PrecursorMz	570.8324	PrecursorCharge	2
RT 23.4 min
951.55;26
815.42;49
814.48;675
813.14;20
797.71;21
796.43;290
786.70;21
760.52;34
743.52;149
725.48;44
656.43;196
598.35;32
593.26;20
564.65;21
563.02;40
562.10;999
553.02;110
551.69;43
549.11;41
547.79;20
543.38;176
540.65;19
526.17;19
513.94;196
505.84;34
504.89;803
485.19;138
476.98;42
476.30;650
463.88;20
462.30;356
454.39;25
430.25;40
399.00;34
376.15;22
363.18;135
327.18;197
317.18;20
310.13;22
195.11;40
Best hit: [TMT6plex]-SILISAHGN
Confidence: confident
Modified residues: a TMT 6/10/11-plex tag on the N-terminus; Matched intensity: 77%; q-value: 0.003; Observed mass: 1139.650 Da
Labelled peaks: 310.13 [y3-NH3]; 317.18 [b1]; 327.18 [y3]; 430.25 [b2]; 476.30 [b7 2+]; 485.19 [y5]; 504.89 [b8 2+]; 543.38 [b3]; 562.10 [p-H2O 2+]; 598.35 [y6]; 656.43 [b4]; 725.48 [b5-H2O]; 743.52 [b5]; 796.43 [b6-H2O]; 814.48 [b6]; 815.42 [b6 iso1]; 951.55 [b7]

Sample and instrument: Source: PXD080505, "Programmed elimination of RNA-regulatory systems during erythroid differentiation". Species in the dataset: Homo sapiens and Mus musculus. Conditions of this sample: material: sorted blood reticulocytes; method: TMT multiplexed, SPS-MS3 with FAIMS; fraction: BPRP fraction 11. The proteins were cleaved with trypsin. Fragmentation mode: CID. Fragment m/z values are accurate only to about 0.5.